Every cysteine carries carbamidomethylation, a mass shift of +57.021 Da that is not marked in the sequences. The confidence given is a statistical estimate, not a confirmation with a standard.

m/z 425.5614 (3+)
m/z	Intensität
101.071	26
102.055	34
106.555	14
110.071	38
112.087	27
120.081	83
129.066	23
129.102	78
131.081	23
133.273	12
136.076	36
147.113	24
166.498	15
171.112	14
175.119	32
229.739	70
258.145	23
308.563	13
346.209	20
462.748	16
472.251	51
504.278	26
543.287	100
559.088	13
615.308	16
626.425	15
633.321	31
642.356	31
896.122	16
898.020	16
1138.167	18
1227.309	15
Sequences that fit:
#1 LRSDAVESAAQK 0.99
Modifications: none; Formula: C52H91N17O20; Intensity explained: 50%; Cleavages seen: 6 of 11; Organism: Homo sapiens; Neutral mass: 1273.662 Da
Fragment ions: 101.07: immonium Q | 102.06: immonium E | 112.09: immonium R-NH3 | 129.10: y1-H2O+ | 147.11: y1+ | 258.15: y2-NH3+ | 346.21: y3+ | 472.25: b4+ | 504.28: y5+ | 543.29: b5+ | 615.31: y6-H2O+ | 633.32: y6+ | 642.36: b6+

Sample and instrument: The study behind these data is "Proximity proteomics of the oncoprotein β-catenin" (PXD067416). Taxonomy: Homo sapiens. Conditions of this sample: strain: HEK293T; material: cells, streptavidin pull-down of biotinylated proteins; treatment: biotin; dose: 500 µM biotin; time: 3 h biotin labelling; medium: DMEM with 10% fetal bovine serum. The peptides come from proteins digested with trypsin. Acquisition details: instrument LTQ Orbitrap Velos, fragmentation HCD.